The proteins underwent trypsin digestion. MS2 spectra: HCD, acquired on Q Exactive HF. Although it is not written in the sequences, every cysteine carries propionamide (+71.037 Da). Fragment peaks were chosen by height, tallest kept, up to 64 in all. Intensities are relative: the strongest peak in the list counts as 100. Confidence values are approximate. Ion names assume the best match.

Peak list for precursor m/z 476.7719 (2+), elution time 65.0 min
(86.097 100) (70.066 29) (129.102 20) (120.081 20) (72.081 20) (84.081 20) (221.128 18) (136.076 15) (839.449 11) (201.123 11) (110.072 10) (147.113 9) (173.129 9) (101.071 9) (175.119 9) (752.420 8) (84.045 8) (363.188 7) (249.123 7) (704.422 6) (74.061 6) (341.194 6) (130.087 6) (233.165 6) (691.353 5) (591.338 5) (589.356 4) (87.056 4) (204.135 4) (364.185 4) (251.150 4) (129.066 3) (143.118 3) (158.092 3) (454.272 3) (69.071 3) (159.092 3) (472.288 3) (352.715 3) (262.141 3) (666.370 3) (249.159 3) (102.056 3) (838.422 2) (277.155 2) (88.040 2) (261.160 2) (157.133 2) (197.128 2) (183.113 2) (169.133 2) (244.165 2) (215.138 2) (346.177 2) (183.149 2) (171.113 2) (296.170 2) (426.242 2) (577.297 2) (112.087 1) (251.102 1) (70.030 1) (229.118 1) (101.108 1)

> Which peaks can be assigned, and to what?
{"y1+ +K": 147.113, "y2+ +D": 262.141, "y3+ +T": 363.188, "y5+ +LL": 589.356, "y6+ +Y": 752.420, "y7+ +S": 839.449, "b2+ +IS": 201.123, "b3+ +Y": 364.185, "y1-H2O+": 129.102, "y1-NH3+": 130.087, "b2-H2O+": 183.113, "b3-H2O+": 346.177, "a2+": 173.129, "int. LT-H2O": 197.128, "int. LT": 215.138, "int. YL-CO": 249.159, "int. SY": 251.102, "int. YL": 277.155, "imm T": 74.061, "imm K-NH3": 84.081, "imm L/I": 86.097, "imm D": 88.040, "imm K": 101.108, "imm Y": 136.076}

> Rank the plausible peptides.
ISYLLTDK, near certain, 99%

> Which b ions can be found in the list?
b2 and b3.

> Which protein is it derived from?
Probable phospholipid-transporting ATPase IIA (ATP9A, O75110), residues 385 to 392.